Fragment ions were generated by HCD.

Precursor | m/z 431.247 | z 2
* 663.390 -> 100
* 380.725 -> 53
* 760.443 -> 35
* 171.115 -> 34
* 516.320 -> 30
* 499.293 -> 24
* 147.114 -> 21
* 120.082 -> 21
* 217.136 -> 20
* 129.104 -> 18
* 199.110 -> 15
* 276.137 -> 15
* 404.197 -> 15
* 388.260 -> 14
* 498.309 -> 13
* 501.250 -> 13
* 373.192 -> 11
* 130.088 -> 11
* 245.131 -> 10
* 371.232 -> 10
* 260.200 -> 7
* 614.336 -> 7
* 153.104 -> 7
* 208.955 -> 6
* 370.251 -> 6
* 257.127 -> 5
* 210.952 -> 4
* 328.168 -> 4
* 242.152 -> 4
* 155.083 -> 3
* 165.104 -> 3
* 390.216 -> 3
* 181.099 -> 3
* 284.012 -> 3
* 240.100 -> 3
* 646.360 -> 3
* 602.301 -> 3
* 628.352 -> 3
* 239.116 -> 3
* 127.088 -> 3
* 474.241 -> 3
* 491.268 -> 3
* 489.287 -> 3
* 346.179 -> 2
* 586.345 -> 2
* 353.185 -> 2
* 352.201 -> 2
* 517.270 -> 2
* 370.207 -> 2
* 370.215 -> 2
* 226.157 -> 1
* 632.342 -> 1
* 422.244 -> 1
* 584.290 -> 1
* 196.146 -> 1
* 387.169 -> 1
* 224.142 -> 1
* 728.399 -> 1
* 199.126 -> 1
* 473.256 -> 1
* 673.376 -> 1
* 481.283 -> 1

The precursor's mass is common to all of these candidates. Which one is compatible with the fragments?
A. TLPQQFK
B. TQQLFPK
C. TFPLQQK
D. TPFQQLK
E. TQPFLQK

D

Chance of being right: 0.99
Marked peaks:
663.390  y5
380.725  y6(2+)
760.443  y6
171.115  a2
516.320  y4
499.293  y4-17
147.114  y1
120.082  immonium F
217.136  int PF-28
129.104  y1-18
199.110  b2
276.137  int FQ
404.197  int FQQ
388.260  y3
498.309  y4-18
501.250  int PFQQ
373.192  int PFQ
130.088  y1-17
245.131  int PF
371.232  y3-17
260.200  y2
614.336  int PFQQL
370.251  y3-18
257.127  int QQ
328.168  b3-18
242.152  int QL
181.099  b2-18
646.360  y5-17
602.301  b5
474.241  b4
346.179  b3
370.215  int QQL
422.244  precursor-18(2+)
584.290  b5-18